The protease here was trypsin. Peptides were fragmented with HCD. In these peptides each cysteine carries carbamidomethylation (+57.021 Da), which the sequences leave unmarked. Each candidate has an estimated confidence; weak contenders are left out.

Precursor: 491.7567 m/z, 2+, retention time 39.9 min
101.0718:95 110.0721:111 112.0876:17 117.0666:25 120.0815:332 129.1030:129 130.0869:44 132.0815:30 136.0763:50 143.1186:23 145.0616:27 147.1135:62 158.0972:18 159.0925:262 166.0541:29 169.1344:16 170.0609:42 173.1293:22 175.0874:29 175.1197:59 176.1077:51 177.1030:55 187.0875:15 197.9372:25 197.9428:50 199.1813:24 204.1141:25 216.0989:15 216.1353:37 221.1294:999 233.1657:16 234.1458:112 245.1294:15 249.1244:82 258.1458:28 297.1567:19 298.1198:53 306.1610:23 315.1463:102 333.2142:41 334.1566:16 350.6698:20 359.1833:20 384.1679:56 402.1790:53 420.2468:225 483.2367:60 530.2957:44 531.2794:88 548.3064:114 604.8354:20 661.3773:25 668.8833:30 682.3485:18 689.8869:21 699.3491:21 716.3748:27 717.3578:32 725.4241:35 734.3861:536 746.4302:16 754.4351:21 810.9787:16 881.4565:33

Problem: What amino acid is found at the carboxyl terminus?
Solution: K, that is, lysine.

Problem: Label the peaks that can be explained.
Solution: 147.1135 = y(1), 234.1458 = y(2), 333.2142 = y(3), 420.2468 = y(4), 548.3064 = y(5), 734.3861 = y(6), 881.4565 = y(7), 249.1244 = b(2), 129.1030 = y(1)-H2O, 130.0869 = y(1)-NH3, 216.1353 = y(2)-H2O, 530.2957 = y(5)-H2O, 531.2794 = y(5)-NH3, 716.3748 = y(6)-H2O, 717.3578 = y(6)-NH3, 359.1833 = y(6)-NH3²⁺, 221.1294 = a(2), 483.2367 = p-NH3²⁺, 216.0989 = internal-QS, 306.1610 = internal-FW-CO, 315.1463 = internal-WQ, 334.1566 = internal-FW, 384.1679 = internal-WQS-H2O, 402.1790 = internal-WQS, 101.0718 = Imm-Q, 120.0815 = Imm-F, 159.0925 = Imm-W

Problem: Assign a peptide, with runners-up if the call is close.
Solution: TFWQSVSK - 0.99

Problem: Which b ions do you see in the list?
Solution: b2.

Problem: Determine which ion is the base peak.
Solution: m/z 221.1294 is identified as a(2), representing the first 2 residues (TF), charge 1+, minus CO.

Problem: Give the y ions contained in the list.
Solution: y1, y2, y3, y4, y5, y6 and y7.

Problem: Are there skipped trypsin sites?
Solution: None present.